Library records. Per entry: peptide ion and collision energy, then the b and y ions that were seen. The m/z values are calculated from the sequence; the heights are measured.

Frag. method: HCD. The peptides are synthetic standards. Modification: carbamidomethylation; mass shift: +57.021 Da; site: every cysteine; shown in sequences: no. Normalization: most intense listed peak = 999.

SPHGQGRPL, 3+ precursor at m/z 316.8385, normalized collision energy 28
m/z 132.102: 79 = y1
m/z 161.579: 54 = b3²⁺
m/z 185.092: 78 = b2
m/z 229.155: 321 = y2
m/z 360.680: 63 = b7²⁺
m/z 382.712: 999 = y7²⁺
m/z 431.238: 317 = y8²⁺
m/z 442.277: 427 = y4
m/z 570.336: 130 = y5
m/z 627.357: 942 = y6
m/z 764.416: 149 = y7

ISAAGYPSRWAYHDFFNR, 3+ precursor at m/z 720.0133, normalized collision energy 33
m/z 175.119: 322 = y1
m/z 201.123: 298 = b2
m/z 272.160: 29 = b3
m/z 343.198: 28 = b4
m/z 418.196: 87 = y6²⁺
m/z 583.299: 438 = y4
m/z 698.326: 175 = y5
m/z 798.379: 608 = y12²⁺
m/z 835.385: 95 = y6
m/z 879.910: 141 = y13²⁺
m/z 908.421: 654 = y14²⁺
m/z 943.940: 484 = y15²⁺
m/z 979.458: 599 = y16²⁺
m/z 998.448: 46 = y7
m/z 1022.974: 999 = y17²⁺

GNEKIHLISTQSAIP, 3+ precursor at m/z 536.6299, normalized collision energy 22
m/z 116.071: 795 = y1
m/z 172.072: 9 = b2
m/z 229.155: 51 = y2
m/z 301.114: 19 = b3
m/z 515.282: 4 = y5
m/z 542.293: 13 = b5
m/z 611.333: 44 = b11²⁺
m/z 654.849: 139 = b12²⁺
m/z 679.352: 8 = b6
m/z 690.367: 999 = b13²⁺
m/z 746.910: 824 = b14²⁺
m/z 792.436: 8 = b7
m/z 905.520: 32 = b8
m/z 1379.728: 7 = b13

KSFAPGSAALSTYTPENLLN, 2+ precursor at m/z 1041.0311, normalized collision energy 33
m/z 133.061: 42 = y1
m/z 216.134: 105 = b2
m/z 246.145: 155 = y2
m/z 359.229: 35 = y3
m/z 363.203: 100 = b3
m/z 434.240: 999 = b4
m/z 465.756: 73 = b10²⁺
m/z 473.272: 31 = y4
m/z 509.272: 26 = b11²⁺
m/z 531.293: 58 = b5
m/z 559.796: 18 = b12²⁺
m/z 588.314: 50 = b6
m/z 641.327: 32 = b13²⁺
m/z 675.346: 128 = b7
m/z 691.851: 163 = b14²⁺
m/z 699.367: 530 = y6
m/z 740.378: 23 = b15²⁺
m/z 746.383: 195 = b8
m/z 800.415: 144 = y7
m/z 804.899: 18 = b16²⁺
m/z 817.420: 304 = b9
m/z 861.920: 40 = b17²⁺
m/z 918.462: 235 = b18²⁺
m/z 930.504: 397 = b10
m/z 963.478: 13 = y8
m/z 1017.536: 160 = b11
m/z 1118.584: 150 = b12
m/z 1264.642: 38 = y11
m/z 1281.647: 96 = b13
m/z 1382.695: 41 = b14

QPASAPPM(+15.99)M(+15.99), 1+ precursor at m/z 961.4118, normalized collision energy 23
m/z 410.141: 23 = y3
m/z 507.194: 999 = y4
m/z 552.278: 17 = b6
m/z 578.231: 67 = y5
m/z 665.263: 23 = y6
m/z 736.300: 20 = y7

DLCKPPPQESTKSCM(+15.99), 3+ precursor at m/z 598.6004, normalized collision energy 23
m/z 166.053: 37 = y1
m/z 229.118: 280 = b2
m/z 307.652: 9 = b5²⁺
m/z 326.084: 5 = y2
m/z 356.178: 73 = b6²⁺
m/z 365.149: 12 = y6²⁺
m/z 389.149: 205 = b3
m/z 404.705: 40 = b7²⁺
m/z 413.116: 19 = y3
m/z 429.670: 20 = y7²⁺
m/z 468.734: 113 = b8²⁺
m/z 517.244: 63 = b4
m/z 533.255: 82 = b9²⁺
m/z 541.211: 29 = y4
m/z 542.226: 61 = y9²⁺
m/z 576.771: 22 = b10²⁺
m/z 590.752: 33 = y10²⁺
m/z 614.297: 25 = b5
m/z 639.279: 472 = y11²⁺
m/z 642.259: 72 = y5
m/z 703.326: 309 = y12²⁺
m/z 711.349: 25 = b6
m/z 729.291: 166 = y6
m/z 783.341: 999 = y13²⁺
m/z 814.874: 31 = b14²⁺
m/z 858.333: 159 = y7
m/z 936.461: 20 = b8
m/z 986.392: 25 = y8
m/z 1065.503: 9 = b9
m/z 1083.445: 8 = y9
m/z 1277.550: 13 = y11

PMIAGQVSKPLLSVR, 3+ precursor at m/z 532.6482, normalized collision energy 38
m/z 175.119: 357 = y1
m/z 229.101: 400 = b2
m/z 274.187: 30 = y2
m/z 342.185: 93 = b3
m/z 342.724: 99 = y6²⁺
m/z 361.219: 49 = y3
m/z 413.222: 60 = b4
m/z 470.243: 30 = b5
m/z 474.303: 151 = y4
m/z 587.388: 90 = y5
m/z 592.362: 89 = y11²⁺
m/z 598.302: 70 = b6
m/z 627.880: 177 = y12²⁺
m/z 684.440: 999 = y6
m/z 697.370: 38 = b7
m/z 812.535: 101 = y7
m/z 899.567: 384 = y8
m/z 998.636: 117 = y9
m/z 1183.716: 61 = y11
m/z 1254.753: 38 = y12

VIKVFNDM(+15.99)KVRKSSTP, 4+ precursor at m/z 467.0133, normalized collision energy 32
m/z 116.071: 999 = y1
m/z 213.160: 88 = b2
m/z 217.118: 30 = y2
m/z 341.255: 49 = b3
m/z 350.531: 6 = y9³⁺
m/z 387.727: 3 = y7²⁺
m/z 408.734: 9 = b7²⁺
m/z 440.323: 38 = b4
m/z 451.775: 10 = y8²⁺
m/z 508.933: 5 = y13³⁺
m/z 519.277: 22 = y5
m/z 525.292: 46 = y9²⁺
m/z 546.299: 36 = b9²⁺
m/z 551.631: 154 = y14³⁺
m/z 582.806: 36 = y10²⁺
m/z 583.994: 34 = b15³⁺
m/z 587.392: 6 = b5
m/z 589.326: 69 = y15³⁺
m/z 639.827: 45 = y11²⁺
m/z 675.378: 15 = y6
m/z 713.361: 111 = y12²⁺
m/z 762.896: 154 = y13²⁺
m/z 774.447: 10 = y7
m/z 816.461: 15 = b7
m/z 826.943: 39 = y14²⁺
m/z 902.542: 6 = y8
m/z 1164.604: 6 = y10

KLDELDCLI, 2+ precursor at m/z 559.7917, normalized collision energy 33
m/z 132.102: 999 = y1
m/z 242.186: 64 = b2
m/z 243.632: 2 = b4²⁺
m/z 245.186: 281 = y2
m/z 300.174: 19 = b5²⁺
m/z 357.213: 137 = b3
m/z 357.687: 137 = b6²⁺
m/z 405.217: 28 = y3
m/z 437.702: 25 = b7²⁺
m/z 486.256: 185 = b4
m/z 520.244: 4 = y4
m/z 599.340: 334 = b5
m/z 633.328: 5 = y5
m/z 714.367: 488 = b6
m/z 874.398: 691 = b7
m/z 987.482: 263 = b8

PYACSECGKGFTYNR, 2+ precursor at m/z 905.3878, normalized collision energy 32
m/z 175.119: 160 = y1
m/z 261.123: 585 = b2
m/z 289.162: 135 = y2
m/z 332.160: 495 = b3
m/z 452.225: 150 = y3
m/z 492.191: 227 = b4
m/z 551.759: 44 = y9²⁺
m/z 553.273: 290 = y4
m/z 579.223: 44 = b5
m/z 659.796: 98 = y11²⁺
m/z 700.341: 163 = y5
m/z 708.266: 101 = b6
m/z 739.811: 360 = y12²⁺
m/z 757.363: 817 = y6
m/z 761.310: 42 = b13²⁺
m/z 775.330: 999 = y13²⁺
m/z 856.861: 604 = y14²⁺
m/z 868.296: 63 = b7
m/z 885.458: 157 = y7
m/z 942.479: 445 = y8
m/z 1053.413: 121 = b9
m/z 1102.510: 494 = y9
m/z 1110.434: 58 = b10
m/z 1231.552: 307 = y10
m/z 1257.503: 47 = b11
m/z 1318.584: 494 = y11
m/z 1358.550: 21 = b12
m/z 1478.615: 253 = y12
m/z 1549.652: 244 = y13
m/z 1712.716: 16 = y14

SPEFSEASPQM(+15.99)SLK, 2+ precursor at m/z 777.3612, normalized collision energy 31
m/z 147.113: 107 = y1
m/z 185.092: 602 = b2
m/z 260.197: 42 = y2
m/z 314.135: 999 = b3
m/z 347.229: 107 = y3
m/z 461.203: 226 = b4
m/z 494.264: 143 = y4
m/z 548.235: 88 = b5
m/z 677.278: 44 = b6
m/z 719.376: 761 = y6
m/z 733.845: 137 = y13²⁺
m/z 748.315: 101 = b7
m/z 806.408: 500 = y7
m/z 835.347: 77 = b8
m/z 877.445: 426 = y8
m/z 1006.487: 279 = y9
m/z 1093.519: 607 = y10
m/z 1240.588: 347 = y11
m/z 1369.630: 144 = y12

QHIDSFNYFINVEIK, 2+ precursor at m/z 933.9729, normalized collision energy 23
m/z 147.113: 223 = y1
m/z 260.197: 548 = y2
m/z 266.125: 999 = b2
m/z 379.209: 767 = b3
m/z 389.239: 591 = y3
m/z 488.308: 224 = y4
m/z 494.236: 201 = b4
m/z 581.268: 61 = b5
m/z 602.351: 799 = y5
m/z 690.323: 52 = b11²⁺
m/z 715.435: 369 = y6
m/z 728.336: 148 = b6
m/z 739.857: 123 = b12²⁺
m/z 804.378: 227 = b13²⁺
m/z 842.379: 112 = b7
m/z 860.920: 99 = b14²⁺
m/z 862.503: 571 = y7
m/z 869.944: 334 = y14²⁺
m/z 1005.442: 162 = b8
m/z 1025.567: 317 = y8
m/z 1139.609: 491 = y9
m/z 1152.511: 132 = b9
m/z 1265.595: 129 = b10
m/z 1286.678: 271 = y10
m/z 1373.710: 358 = y11
m/z 1478.706: 121 = b12
m/z 1488.737: 572 = y12
m/z 1601.821: 449 = y13

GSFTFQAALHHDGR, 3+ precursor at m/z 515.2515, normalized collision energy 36
m/z 145.061: 139 = b2
m/z 175.119: 66 = y1
m/z 232.140: 999 = y2
m/z 242.617: 103 = y4²⁺
m/z 292.129: 32 = b3
m/z 311.146: 317 = y5²⁺
m/z 347.167: 422 = y3
m/z 367.688: 100 = y6²⁺
m/z 393.177: 54 = b4
m/z 403.207: 176 = y7²⁺
m/z 438.725: 373 = y8²⁺
m/z 484.226: 769 = y4
m/z 502.755: 204 = y9²⁺
m/z 576.289: 392 = y10²⁺
m/z 621.285: 801 = y5
m/z 626.813: 312 = y11²⁺
m/z 700.347: 29 = y12²⁺
m/z 734.369: 387 = y6
m/z 805.406: 421 = y7
m/z 876.443: 612 = y8
m/z 1004.502: 183 = y9
m/z 1151.570: 22 = y10
m/z 1252.618: 10 = y11

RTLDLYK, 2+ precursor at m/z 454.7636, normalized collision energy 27
m/z 147.113: 553 = y1
m/z 243.637: 6 = b4²⁺
m/z 258.156: 5 = b2
m/z 300.179: 2 = b5²⁺
m/z 310.176: 262 = y2
m/z 371.240: 22 = b3
m/z 423.260: 307 = y3
m/z 486.267: 999 = b4
m/z 538.287: 13 = y4
m/z 599.351: 782 = b5
m/z 651.371: 9 = y5
m/z 752.419: 21 = y6
m/z 762.414: 615 = b6